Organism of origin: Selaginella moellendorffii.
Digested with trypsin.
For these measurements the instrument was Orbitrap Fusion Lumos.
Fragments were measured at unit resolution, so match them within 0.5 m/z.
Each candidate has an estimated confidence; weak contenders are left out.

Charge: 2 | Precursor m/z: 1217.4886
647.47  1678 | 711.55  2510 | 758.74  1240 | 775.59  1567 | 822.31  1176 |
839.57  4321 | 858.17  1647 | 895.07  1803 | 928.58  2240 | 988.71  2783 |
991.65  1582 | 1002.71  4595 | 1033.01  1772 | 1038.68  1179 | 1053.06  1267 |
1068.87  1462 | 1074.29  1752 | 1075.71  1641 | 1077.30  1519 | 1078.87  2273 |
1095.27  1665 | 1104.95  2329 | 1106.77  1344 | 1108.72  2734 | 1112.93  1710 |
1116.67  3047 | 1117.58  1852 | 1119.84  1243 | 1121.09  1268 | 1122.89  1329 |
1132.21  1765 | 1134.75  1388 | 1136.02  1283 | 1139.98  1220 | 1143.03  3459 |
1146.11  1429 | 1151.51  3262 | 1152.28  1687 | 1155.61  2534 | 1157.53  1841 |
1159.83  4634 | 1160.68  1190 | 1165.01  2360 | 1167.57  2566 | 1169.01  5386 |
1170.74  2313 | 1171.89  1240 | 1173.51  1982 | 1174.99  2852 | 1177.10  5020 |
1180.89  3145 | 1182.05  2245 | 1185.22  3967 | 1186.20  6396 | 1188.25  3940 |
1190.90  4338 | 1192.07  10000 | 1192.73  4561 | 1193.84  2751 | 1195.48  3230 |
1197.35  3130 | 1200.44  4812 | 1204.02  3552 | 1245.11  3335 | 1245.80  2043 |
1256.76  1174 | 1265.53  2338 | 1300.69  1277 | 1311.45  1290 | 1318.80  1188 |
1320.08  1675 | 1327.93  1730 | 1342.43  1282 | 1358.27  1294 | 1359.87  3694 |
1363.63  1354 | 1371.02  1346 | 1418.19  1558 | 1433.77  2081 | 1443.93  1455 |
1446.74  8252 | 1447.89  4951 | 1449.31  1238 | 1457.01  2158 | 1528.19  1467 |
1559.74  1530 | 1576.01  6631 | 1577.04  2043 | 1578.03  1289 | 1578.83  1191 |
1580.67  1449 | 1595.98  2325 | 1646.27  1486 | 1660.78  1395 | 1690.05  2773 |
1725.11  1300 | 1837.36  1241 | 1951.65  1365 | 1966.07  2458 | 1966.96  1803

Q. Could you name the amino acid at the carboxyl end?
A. R, that is, arginine.

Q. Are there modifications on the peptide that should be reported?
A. Yes, the peptide bears oxidation on M19 and oxidation on M20.

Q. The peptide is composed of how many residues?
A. 21 residues.

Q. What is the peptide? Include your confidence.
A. GGEEDEELESDGANYQLEM(+15.99)M(+15.99)R [99%]

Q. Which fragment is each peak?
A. 711.55 = y5 | 839.57 = y6 | 988.71 = b9 | 1002.71 = y7 | 1075.71 = b10 | 1116.67 = y8 | 1117.58 = y8 isotope | 1170.74 = y9-NH3 | 1171.89 = y9-NH3 isotope | 1190.90 = b11 | 1300.69 = b13-H2O | 1318.80 = b13 | 1359.87 = y11 | 1446.74 = y12 | 1447.89 = y12 isotope | 1576.01 = y13 | 1577.04 = y13 isotope | 1595.98 = b15 | 1966.07 = b18 | 1966.96 = b18 isotope

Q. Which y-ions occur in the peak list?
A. y5, y6, y7, y8, y11, y12 and y13.

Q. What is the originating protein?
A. Eukaryotic translation initiation factor 3 subunit H (SELMODRAFT_153526, D8S8X2), residues 75 to 95; it is shared, with other genes numbering 1.

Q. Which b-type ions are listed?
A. b9, b10, b11, b13, b15 and b18.